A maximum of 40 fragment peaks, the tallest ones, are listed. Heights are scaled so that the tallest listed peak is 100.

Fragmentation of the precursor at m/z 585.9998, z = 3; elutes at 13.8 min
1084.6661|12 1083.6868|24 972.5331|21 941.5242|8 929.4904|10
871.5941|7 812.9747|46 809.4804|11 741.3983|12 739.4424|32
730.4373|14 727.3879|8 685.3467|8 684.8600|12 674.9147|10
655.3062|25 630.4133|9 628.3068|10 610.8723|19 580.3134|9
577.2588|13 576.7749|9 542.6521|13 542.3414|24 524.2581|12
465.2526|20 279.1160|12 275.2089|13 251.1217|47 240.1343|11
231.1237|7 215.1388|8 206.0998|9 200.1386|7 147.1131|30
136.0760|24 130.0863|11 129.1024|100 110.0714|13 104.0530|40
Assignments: 147.1131 (y1+), 275.2089 (y2+), 630.4133 (y5+), 871.5941 (y7+), 1083.6868 (y9+), 542.3414 (y9++), 610.8723 (y10++), 674.9147 (y11++), 739.4424 (y12++), 812.9747 (y13++), 279.1160 (b2+), 628.3068 (b10++), 684.8600 (b11++), 741.3983 (b12++), 129.1024 (y1-H2O+), 130.0863 (y1-NH3+), 730.4373 (y12-H2O++), 655.3062 (b5-H2O+), 251.1217 (a2+), 580.3134 (parent-NH3+++), 104.0530 (immonium M), 110.0714 (immonium H)
Candidate: MFEKHPDKIELIKK
Assignment confidence: 99%
Mods: none | Molecular formula: C81H134N20O21S | Theoretical neutral mass: 1754.9753 Da | Share of listed intensity explained: 71% | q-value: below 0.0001 | Source protein: Uncharacterized protein (MMP0753, Q6LZ76) | Neutral mass: 1754.978 Da | Stretches of unproven order: P6-D7, K8-I9

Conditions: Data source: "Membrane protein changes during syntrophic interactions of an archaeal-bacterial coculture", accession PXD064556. Organisms in this study: Nitratidesulfovibrio vulgaris str. Hildenborough and Methanococcus maripaludis S2. Protein cleavage by trypsin. Acquired on Orbitrap Exploris 480 with HCD.